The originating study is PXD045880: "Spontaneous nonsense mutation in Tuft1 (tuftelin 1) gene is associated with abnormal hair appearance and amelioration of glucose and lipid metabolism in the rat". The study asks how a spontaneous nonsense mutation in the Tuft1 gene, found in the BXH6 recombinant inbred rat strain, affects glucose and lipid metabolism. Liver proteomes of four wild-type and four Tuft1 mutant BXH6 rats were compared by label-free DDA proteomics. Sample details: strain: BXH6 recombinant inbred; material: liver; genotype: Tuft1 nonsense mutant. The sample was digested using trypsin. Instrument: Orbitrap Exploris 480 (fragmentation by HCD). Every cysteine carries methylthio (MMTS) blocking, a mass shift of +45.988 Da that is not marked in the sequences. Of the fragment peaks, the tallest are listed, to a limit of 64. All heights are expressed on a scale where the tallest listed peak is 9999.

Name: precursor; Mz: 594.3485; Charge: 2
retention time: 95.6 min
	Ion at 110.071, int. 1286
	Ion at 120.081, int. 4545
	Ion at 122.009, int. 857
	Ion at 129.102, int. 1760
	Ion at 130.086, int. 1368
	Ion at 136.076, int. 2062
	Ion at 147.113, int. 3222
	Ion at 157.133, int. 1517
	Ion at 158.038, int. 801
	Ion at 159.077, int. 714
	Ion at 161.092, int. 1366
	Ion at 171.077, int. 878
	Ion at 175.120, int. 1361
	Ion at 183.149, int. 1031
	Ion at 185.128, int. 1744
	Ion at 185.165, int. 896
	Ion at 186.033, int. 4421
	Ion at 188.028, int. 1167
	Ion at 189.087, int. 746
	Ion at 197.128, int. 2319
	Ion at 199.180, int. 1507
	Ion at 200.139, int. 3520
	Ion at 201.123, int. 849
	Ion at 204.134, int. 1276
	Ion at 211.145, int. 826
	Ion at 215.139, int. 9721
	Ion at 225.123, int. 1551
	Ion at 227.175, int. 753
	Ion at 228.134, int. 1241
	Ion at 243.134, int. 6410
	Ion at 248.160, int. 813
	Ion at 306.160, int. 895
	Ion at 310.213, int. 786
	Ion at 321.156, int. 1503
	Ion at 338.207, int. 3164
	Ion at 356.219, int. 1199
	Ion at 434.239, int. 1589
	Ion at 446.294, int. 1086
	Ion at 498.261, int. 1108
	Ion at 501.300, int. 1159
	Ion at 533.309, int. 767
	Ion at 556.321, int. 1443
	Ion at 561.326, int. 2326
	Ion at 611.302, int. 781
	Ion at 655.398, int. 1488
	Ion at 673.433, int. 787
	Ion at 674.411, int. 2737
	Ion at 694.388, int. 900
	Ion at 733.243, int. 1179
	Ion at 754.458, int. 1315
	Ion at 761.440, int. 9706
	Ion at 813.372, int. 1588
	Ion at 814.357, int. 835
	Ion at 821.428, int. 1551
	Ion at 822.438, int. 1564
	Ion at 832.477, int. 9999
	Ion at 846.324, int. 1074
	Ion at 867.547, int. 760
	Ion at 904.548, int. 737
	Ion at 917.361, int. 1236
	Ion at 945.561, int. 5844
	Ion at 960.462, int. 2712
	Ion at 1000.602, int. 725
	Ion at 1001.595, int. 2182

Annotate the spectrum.
y_1 +K = 147.113, y_4 +SLV = 446.294, y_5 +D = 561.326, y_6 +I = 674.411, y_7 +S = 761.440, y_8 +A = 832.477, y_9 +L = 945.561, b_2 +EL = 243.134, b_3 +L = 356.219, y_1-H2O = 129.102, y_1-NH3 = 130.086, b_2-H2O = 225.123, b_3-H2O = 338.207, a_2 = 215.139, internal LA-CO = 157.133, internal AS = 159.077, internal LA = 185.128, internal LL-CO = 199.180, internal SI = 201.123, internal LL = 227.175

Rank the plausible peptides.
#1 ELLASIDSLVK [almost certain]